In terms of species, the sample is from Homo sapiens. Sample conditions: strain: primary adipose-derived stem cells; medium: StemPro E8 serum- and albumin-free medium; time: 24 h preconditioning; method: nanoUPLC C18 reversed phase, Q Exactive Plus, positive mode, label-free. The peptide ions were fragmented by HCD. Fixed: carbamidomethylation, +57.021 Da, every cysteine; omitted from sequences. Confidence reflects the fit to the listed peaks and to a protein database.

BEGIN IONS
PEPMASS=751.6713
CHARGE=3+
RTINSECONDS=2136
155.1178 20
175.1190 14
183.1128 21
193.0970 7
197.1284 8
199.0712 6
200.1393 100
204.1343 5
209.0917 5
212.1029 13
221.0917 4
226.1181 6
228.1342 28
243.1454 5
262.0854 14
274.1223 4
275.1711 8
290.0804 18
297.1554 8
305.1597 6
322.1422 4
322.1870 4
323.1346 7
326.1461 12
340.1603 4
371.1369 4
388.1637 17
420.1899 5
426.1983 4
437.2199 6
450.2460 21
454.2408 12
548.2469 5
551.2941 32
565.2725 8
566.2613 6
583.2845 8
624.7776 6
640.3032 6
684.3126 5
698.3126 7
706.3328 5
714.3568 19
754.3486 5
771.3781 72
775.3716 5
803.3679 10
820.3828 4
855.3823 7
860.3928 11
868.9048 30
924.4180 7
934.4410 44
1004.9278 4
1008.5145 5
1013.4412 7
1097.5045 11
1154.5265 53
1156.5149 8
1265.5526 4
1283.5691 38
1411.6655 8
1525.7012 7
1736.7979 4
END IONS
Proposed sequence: NLCEPNNKEGYYGYTGAFR (prob. 99%)
Monoisotopic mass: 2251.9957 Da
Bond coverage: 16 of 18
Protein's organism: Homo sapiens
Assignments:
175.1190 y1
322.1870 y2
450.2460 y4
551.2941 y5
714.3568 y6
771.3781 y7
934.4410 y8
1097.5045 y9
1154.5265 y10
1283.5691 y11
1411.6655 y12
706.3328 y12(2+)
1525.7012 y13
820.3828 y14(2+)
1736.7979 y15
868.9048 y15(2+)
1013.4412 y17(2+)
228.1342 b2
388.1637 b3
1156.5149 b10
305.1597 y2-NH3
754.3486 y7-NH3
1265.5526 y11-H2O
860.3928 y15-NH3(2+)
924.4180 y16-H2O(2+)
1004.9278 y17-NH3(2+)
371.1369 b3-NH3
200.1393 a2
193.0970 int GY-CO
212.1029 int PN
221.0917 int GY
243.1454 int NK
262.0854 int CE-CO
274.1223 int LC
290.0804 int CE
322.1422 int GYT
326.1461 int PNN
454.2408 int PNNK
583.2845 int PNNKE
640.3032 int PNNKEG